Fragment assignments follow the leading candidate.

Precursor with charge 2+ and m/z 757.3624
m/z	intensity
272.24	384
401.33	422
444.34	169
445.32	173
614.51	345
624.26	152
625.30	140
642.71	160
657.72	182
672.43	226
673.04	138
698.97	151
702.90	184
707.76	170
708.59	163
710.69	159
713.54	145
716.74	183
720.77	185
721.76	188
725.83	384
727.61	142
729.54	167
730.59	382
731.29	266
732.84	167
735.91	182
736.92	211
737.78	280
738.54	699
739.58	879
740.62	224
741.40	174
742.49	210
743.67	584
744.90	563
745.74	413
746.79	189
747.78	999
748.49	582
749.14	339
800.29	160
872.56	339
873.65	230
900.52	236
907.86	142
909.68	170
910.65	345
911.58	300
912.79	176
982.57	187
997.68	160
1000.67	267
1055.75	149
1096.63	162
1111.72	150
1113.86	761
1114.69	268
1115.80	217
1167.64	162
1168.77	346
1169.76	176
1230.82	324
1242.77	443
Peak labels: 272.24 = y2; 401.33 = y3; 614.51 = y5; 672.43 = y11(2+); 743.67 = y6; 748.49 = precursor-H2O(2+); 872.56 = y7; 873.65 = y7 13C; 900.52 = b8; 982.57 = y8-H2O; 997.68 = b9-NH3; 1000.67 = y8; 1096.63 = b10-NH3; 1113.86 = b10; 1114.69 = b10 13C; 1230.82 = y10; 1242.77 = b11
Putative IDs: {"VALDDQEENVEPR": 0.99}
Molecular formula: C62H100N18O26
Precursor error: +3.1 ppm
Backbone bonds with an ion: 8 of 12
Precursor neutral mass: 1512.710 Da
Order not shown by the fragments: V1-A2, N9-V10, P12-R13

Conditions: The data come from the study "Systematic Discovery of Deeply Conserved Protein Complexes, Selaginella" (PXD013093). The sample originates from Selaginella moellendorffii. The sample: run type: fraction series; material: green tissue; extract: native protein extract, size exclusion chromatography; fraction: SEC fraction 06. The sample was digested using trypsin. Measurements were performed with Orbitrap Fusion Lumos as the instrument. The fragment scans are low resolution (about ±0.5 m/z).